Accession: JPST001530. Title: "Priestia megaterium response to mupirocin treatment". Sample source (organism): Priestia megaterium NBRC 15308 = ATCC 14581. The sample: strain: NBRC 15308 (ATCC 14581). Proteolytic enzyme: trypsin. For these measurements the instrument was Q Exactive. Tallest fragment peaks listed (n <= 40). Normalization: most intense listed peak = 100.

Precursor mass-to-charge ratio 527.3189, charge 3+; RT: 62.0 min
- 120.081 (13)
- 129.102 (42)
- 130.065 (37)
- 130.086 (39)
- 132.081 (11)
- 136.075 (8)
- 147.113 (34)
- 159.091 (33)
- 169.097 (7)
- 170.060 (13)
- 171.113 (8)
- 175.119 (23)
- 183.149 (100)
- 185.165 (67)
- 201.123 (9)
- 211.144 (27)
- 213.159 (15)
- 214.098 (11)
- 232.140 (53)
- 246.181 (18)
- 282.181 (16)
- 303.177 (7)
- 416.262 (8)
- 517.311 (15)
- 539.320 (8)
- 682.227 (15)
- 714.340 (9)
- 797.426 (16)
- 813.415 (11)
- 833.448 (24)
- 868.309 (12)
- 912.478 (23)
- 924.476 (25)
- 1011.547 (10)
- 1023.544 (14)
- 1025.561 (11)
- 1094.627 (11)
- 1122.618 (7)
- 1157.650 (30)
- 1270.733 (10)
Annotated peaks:
- y1+, 147.113
- y2+, 246.181
- y10+, 1157.650
- y11+, 1270.733
- b2+, 213.159
- y1-H2O+, 129.102
- y1-NH3+, 130.086
- a2+, 185.165
- int. PIA, 282.181
Leading candidate: VLPIALEERDVVVK 0.90
Chemical formula: C72H126N18O21; Theoretical neutral mass: 1578.9345 Da; Precursor mass error: +0.2 ppm; Explained intensity: 32%; Bond coverage: 5 of 13; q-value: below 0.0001; Protein match: ATP-dependent RNA helicase DbpA (dbpA, A0A0B6ALD6); Position in protein: 34-47; Protein's organism: Priestia megaterium; Neutral mass: 1578.935 Da; Order not shown by the fragments: V1-L2, A5-V12
Likely interfering peptide: LGISPAPISTQTLQR, 3+, precursor 527.97. Ions: b2+ 171.113, y1+ 175.119, y2+ 303.177, y3+ 416.262, y4+ 517.311, b6+ 539.320, y7+ 833.448